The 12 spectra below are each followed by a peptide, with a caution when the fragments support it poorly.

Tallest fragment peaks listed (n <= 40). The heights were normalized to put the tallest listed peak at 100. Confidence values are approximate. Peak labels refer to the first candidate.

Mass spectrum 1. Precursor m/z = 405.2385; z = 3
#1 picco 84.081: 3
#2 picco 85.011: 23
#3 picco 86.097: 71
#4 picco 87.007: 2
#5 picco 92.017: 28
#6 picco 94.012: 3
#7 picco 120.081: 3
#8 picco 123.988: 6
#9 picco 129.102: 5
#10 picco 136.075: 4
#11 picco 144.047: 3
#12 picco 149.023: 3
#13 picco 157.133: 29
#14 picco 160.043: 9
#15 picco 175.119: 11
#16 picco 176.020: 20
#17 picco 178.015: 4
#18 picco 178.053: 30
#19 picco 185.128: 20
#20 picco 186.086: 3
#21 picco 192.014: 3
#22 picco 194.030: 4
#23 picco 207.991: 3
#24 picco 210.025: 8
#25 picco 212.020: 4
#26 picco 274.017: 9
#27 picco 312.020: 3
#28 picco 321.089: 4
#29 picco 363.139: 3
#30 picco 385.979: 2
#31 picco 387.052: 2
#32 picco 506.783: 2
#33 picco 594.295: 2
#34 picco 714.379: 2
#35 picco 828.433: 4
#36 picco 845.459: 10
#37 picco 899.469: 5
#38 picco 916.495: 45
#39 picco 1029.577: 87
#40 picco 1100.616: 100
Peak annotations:
m/z 86.10: Imm-L/I
m/z 157.13: a2
m/z 175.12: y1
m/z 185.13: b2
m/z 186.09: internal-AN
m/z 506.78: y9-NH3^2
m/z 828.43: y7-NH3
m/z 845.46: y7
m/z 899.47: y8-NH3
m/z 916.50: y8
m/z 1029.58: y9
m/z 1100.62: y10
Peptide: IAIANSEALRR 99%

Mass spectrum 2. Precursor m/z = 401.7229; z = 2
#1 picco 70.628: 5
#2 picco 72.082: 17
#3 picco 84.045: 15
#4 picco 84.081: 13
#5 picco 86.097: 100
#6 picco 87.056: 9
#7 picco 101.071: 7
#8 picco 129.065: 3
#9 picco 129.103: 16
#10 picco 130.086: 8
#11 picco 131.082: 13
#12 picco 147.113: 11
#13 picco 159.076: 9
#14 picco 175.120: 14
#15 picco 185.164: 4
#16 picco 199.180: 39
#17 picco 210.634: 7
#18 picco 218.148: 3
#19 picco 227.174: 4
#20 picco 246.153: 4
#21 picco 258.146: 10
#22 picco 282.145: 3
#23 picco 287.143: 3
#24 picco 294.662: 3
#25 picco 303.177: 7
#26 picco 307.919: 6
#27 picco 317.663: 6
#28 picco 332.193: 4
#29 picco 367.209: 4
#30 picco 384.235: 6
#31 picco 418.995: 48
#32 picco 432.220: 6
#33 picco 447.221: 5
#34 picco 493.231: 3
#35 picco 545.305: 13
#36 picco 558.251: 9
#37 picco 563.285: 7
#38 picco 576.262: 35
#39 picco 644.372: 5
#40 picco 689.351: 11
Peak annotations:
m/z 72.08: Imm-V
m/z 84.05: Imm-E-H2O
m/z 86.10: Imm-L/I
m/z 101.07: Imm-Q
m/z 131.08: a2
m/z 159.08: b2
m/z 175.12: y1
m/z 258.15: b3
m/z 303.18: y2
m/z 432.22: y3
m/z 545.31: y4
m/z 644.37: y5
Peptide: SAVIEQR 98%

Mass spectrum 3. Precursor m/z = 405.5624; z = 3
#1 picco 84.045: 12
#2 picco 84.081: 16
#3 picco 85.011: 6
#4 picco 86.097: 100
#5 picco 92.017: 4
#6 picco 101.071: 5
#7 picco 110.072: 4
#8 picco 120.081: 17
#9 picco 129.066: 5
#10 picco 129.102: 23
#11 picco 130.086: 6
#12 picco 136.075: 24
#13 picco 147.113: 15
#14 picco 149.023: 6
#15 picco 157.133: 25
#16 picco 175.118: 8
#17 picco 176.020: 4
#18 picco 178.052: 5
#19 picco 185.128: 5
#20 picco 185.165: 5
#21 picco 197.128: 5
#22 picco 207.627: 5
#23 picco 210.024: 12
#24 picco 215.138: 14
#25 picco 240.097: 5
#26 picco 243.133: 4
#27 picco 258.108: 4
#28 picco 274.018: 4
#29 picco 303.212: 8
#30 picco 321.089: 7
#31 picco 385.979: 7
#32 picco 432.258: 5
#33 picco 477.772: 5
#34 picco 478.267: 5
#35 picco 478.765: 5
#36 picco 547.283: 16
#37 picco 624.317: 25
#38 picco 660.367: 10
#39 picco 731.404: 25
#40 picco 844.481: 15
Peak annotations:
m/z 84.05: Imm-E-H2O
m/z 84.08: Imm-K-NH3
m/z 86.10: Imm-L/I
m/z 101.07: Imm-Q
m/z 157.13: internal-LA-CO
m/z 175.12: y1
m/z 185.13: internal-LA
m/z 207.63: y3-H2O^2
m/z 215.14: a2
m/z 240.10: internal-EQ-H2O
m/z 243.13: b2
m/z 258.11: internal-EQ
m/z 303.21: y2
m/z 432.26: y3
m/z 477.77: y8-H2O^2
m/z 478.27: y8-NH3^2
m/z 478.77: y8-NH3^2 13C
m/z 547.28: y4
m/z 660.37: y5
m/z 731.40: y6
m/z 844.48: y7
Peptide: IEQLAIDEKR 99%

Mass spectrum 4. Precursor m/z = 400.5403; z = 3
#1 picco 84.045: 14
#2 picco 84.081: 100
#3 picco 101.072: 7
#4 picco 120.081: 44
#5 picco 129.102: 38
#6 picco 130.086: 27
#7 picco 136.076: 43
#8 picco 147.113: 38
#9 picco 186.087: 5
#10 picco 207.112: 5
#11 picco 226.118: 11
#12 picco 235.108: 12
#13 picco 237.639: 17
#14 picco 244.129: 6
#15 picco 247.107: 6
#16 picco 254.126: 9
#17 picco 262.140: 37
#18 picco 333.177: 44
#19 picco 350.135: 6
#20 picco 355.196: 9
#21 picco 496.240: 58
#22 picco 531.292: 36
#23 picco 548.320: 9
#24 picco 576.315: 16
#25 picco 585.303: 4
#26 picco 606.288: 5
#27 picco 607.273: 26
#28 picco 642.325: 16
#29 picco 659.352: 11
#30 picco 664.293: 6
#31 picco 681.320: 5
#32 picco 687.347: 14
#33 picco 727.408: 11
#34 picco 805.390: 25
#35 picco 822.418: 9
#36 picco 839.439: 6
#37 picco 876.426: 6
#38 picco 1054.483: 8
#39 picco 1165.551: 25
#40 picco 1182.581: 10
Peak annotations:
m/z 84.05: Imm-Q-NH3
m/z 84.08: Imm-K-NH3
m/z 101.07: Imm-Q
m/z 120.08: Imm-F
m/z 129.10: b2^2
m/z 130.09: y1-NH3
m/z 136.08: Imm-Y
m/z 147.11: y1
m/z 186.09: internal-GQ
m/z 207.11: internal-YA-CO
m/z 235.11: internal-YA
m/z 244.13: y2-H2O
m/z 262.14: y2
m/z 333.18: y3
m/z 350.14: internal-YAD
m/z 355.20: b3-NH3
m/z 496.24: y4
m/z 548.32: a5
m/z 576.32: b5
m/z 606.29: y5-H2O
m/z 607.27: y5-NH3
m/z 664.29: y6-NH3
m/z 681.32: y6
m/z 687.35: b6-NH3
m/z 1054.48: y9-NH3
Peptide: KKDFGQYADK 99%

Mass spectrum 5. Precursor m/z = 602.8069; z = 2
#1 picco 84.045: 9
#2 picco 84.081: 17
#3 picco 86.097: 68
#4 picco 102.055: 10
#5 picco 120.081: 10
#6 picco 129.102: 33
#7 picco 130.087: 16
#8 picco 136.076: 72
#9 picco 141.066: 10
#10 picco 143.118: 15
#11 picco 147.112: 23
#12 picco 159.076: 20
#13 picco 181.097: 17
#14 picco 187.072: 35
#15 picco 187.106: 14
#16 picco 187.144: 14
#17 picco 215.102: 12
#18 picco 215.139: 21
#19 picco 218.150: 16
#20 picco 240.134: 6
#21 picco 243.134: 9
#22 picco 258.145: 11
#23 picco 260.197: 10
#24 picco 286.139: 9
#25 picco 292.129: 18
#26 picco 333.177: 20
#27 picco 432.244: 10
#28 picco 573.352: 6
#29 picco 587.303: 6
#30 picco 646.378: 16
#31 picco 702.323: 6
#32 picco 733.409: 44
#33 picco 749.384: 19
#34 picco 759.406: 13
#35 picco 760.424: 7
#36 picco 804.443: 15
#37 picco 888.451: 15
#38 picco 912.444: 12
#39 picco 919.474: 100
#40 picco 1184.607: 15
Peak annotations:
m/z 84.05: Imm-E-H2O
m/z 84.08: Imm-K-NH3
m/z 86.10: Imm-L/I
m/z 102.06: Imm-E
m/z 129.10: y1-H2O
m/z 130.09: y1-NH3
m/z 147.11: y1
m/z 159.08: a2
m/z 187.07: b2
m/z 258.15: a3
m/z 286.14: b3
m/z 912.44: b9-NH3
m/z 919.47: y8
Peptide: GEVGTKELDEK 90%

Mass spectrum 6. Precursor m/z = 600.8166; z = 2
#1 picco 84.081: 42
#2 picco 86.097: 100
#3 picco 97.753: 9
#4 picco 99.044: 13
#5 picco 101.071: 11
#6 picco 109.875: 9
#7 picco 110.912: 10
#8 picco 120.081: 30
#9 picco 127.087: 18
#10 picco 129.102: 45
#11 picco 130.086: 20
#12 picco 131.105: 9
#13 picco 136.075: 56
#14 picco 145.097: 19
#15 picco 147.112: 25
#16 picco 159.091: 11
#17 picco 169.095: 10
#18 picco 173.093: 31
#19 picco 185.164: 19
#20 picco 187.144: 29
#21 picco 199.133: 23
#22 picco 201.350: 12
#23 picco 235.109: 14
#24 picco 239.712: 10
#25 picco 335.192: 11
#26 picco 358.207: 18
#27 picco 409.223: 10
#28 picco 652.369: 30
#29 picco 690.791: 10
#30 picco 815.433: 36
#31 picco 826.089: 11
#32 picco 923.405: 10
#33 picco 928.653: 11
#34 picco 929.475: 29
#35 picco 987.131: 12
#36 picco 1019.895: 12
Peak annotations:
m/z 84.08: Imm-K-NH3
m/z 86.10: Imm-L/I
m/z 120.08: Imm-F
m/z 129.10: y1-H2O
m/z 130.09: y1-NH3
m/z 136.08: Imm-Y
m/z 145.10: a2
m/z 147.11: y1
m/z 173.09: b2
m/z 335.19: y3
m/z 652.37: y6
m/z 815.43: y7
m/z 929.48: y8
Peptide: ATVNYGIFTSK 50% or ATVNYGLFTSK 50%
The I/L forms fit the peaks equally well.

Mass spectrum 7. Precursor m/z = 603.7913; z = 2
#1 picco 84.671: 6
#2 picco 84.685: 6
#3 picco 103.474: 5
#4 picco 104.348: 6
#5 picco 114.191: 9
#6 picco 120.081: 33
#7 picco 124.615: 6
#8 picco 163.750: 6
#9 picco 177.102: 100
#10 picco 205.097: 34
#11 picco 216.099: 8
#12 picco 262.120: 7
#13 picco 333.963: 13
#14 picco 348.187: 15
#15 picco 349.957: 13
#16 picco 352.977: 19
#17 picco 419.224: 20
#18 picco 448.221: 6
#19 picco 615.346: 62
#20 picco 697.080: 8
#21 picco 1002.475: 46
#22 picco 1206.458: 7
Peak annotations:
m/z 120.08: Imm-F
m/z 177.10: a2
m/z 205.10: b2
m/z 1002.48: y9
Peptide: GFTESANPDLR 60%

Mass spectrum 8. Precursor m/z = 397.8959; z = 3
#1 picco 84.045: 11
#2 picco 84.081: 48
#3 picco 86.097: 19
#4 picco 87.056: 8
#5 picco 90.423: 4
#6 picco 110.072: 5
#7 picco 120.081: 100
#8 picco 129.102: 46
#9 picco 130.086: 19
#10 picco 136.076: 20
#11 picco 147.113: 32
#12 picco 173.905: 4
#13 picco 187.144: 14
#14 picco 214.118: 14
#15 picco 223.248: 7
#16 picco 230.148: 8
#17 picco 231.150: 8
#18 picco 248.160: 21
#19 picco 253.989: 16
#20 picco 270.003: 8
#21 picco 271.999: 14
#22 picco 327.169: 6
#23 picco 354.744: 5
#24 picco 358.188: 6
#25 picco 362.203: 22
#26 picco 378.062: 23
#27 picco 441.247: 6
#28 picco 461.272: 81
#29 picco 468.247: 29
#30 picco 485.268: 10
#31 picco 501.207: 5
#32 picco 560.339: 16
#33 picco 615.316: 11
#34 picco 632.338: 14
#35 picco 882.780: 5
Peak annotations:
m/z 84.05: Imm-E-H2O
m/z 84.08: Imm-K-NH3
m/z 86.10: Imm-L/I
m/z 87.06: Imm-N
m/z 120.08: Imm-F
m/z 129.10: y1-H2O
m/z 130.09: y1-NH3
m/z 147.11: y1
m/z 214.12: internal-VN
m/z 230.15: y2-H2O
m/z 248.16: y2
m/z 362.20: y3
m/z 461.27: y4
m/z 468.25: b4-NH3
m/z 485.27: b4
m/z 560.34: y5
m/z 615.32: b5-NH3
m/z 632.34: b5
Peptide: KLENFVVNTK 99%

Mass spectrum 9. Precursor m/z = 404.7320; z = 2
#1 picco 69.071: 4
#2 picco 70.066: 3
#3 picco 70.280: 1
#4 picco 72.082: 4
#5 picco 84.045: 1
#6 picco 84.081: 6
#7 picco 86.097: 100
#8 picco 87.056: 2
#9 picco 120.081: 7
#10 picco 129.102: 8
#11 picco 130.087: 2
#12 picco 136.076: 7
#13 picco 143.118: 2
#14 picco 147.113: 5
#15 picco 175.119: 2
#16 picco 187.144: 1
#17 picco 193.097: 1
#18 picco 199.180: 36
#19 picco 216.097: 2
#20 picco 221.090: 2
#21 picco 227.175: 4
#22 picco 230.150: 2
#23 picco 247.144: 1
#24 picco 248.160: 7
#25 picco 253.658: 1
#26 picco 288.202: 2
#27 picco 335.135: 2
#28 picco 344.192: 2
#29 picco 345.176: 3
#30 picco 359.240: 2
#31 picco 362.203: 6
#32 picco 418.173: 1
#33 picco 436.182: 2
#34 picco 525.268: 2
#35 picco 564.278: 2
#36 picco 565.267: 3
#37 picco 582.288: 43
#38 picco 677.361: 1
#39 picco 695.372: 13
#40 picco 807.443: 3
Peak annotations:
m/z 84.08: Imm-K-NH3
m/z 86.10: Imm-L/I
m/z 87.06: Imm-N
m/z 129.10: y1-H2O
m/z 130.09: y1-NH3
m/z 136.08: Imm-Y
m/z 147.11: y1
m/z 193.10: internal-GY-CO
m/z 199.18: a2
m/z 216.10: internal-NT
m/z 221.09: internal-GY
m/z 227.18: b2
m/z 230.15: y2-H2O
m/z 248.16: y2
m/z 335.14: internal-GYN
m/z 344.19: y3-H2O
m/z 345.18: y3-NH3
m/z 362.20: y3
m/z 436.18: internal-GYNT
m/z 525.27: y4
m/z 564.28: y5-H2O
m/z 565.27: y5-NH3
m/z 582.29: y5
m/z 677.36: y6-H2O
m/z 695.37: y6
Peptide: IIGYNTK 99%

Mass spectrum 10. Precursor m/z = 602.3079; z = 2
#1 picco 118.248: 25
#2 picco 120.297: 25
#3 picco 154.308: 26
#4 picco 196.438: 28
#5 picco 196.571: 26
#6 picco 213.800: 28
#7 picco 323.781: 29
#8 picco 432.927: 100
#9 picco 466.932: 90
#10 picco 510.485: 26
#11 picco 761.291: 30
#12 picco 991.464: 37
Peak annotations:
m/z 991.46: y8
Peptide: IVSMNFYTTK 60%

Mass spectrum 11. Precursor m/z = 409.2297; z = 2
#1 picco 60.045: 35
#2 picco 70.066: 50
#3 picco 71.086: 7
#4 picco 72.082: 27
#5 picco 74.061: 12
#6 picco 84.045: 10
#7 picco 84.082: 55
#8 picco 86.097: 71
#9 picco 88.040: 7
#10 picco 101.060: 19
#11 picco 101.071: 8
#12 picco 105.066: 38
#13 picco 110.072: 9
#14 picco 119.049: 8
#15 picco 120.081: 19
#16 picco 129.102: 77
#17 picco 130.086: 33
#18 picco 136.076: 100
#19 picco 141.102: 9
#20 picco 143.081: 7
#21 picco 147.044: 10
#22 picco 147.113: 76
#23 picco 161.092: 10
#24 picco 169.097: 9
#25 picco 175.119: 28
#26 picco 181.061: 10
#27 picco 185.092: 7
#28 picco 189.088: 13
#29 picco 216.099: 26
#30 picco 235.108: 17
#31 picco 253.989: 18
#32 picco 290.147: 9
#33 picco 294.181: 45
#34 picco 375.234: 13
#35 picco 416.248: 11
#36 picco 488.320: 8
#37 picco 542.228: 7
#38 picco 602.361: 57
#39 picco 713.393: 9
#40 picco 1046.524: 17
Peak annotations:
m/z 60.05: a1
m/z 72.08: Imm-V
m/z 74.06: Imm-T
m/z 84.05: Imm-Q-NH3
m/z 86.10: Imm-L/I
m/z 101.07: Imm-Q
m/z 175.12: y1
m/z 216.10: b2
m/z 375.23: y3
m/z 488.32: y4
m/z 602.36: y5
m/z 713.39: y6-NH3
Peptide: SQNITVR 98%

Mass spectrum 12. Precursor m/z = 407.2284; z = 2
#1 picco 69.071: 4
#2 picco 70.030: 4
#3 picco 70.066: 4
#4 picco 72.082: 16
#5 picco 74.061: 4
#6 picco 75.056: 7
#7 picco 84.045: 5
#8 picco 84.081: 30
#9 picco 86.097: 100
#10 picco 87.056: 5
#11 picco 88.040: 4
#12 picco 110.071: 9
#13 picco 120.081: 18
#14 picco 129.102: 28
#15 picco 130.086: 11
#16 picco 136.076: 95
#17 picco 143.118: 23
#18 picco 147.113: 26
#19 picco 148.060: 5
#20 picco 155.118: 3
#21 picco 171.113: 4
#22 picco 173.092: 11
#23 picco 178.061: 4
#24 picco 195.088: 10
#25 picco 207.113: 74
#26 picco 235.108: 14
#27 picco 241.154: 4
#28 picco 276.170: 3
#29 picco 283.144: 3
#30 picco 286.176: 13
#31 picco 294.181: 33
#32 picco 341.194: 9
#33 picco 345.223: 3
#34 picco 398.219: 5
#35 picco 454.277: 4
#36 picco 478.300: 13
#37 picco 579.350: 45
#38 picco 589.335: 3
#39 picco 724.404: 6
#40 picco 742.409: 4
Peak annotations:
m/z 74.06: Imm-T
m/z 84.08: Imm-K-NH3
m/z 86.10: Imm-L/I
m/z 120.08: Imm-F
m/z 129.10: y1-H2O
m/z 130.09: y1-NH3
m/z 136.08: Imm-Y
m/z 147.11: y1
m/z 173.09: internal-TA
m/z 207.11: a2
m/z 235.11: b2
m/z 276.17: y2-H2O
m/z 286.18: internal-TAL
m/z 294.18: y2
m/z 398.22: precursor-H2O^2
m/z 478.30: y4
m/z 579.35: y5
m/z 724.40: y6-H2O
m/z 742.41: y6
Peptide: AYTALFK 99%

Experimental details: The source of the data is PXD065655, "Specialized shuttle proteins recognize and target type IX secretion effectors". The sample material stems from Flavobacterium johnsoniae. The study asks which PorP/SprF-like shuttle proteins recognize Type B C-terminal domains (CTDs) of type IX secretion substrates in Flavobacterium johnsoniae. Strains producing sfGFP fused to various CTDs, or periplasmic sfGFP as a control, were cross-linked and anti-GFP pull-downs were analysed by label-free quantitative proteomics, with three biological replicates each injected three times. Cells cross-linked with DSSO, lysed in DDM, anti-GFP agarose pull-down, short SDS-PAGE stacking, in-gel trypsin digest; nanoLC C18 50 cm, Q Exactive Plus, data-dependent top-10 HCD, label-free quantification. Peptides were produced with trypsin as the protease. Instrument for these spectra: Q Exactive Plus. Note that fragments of known charge are reported as if singly charged.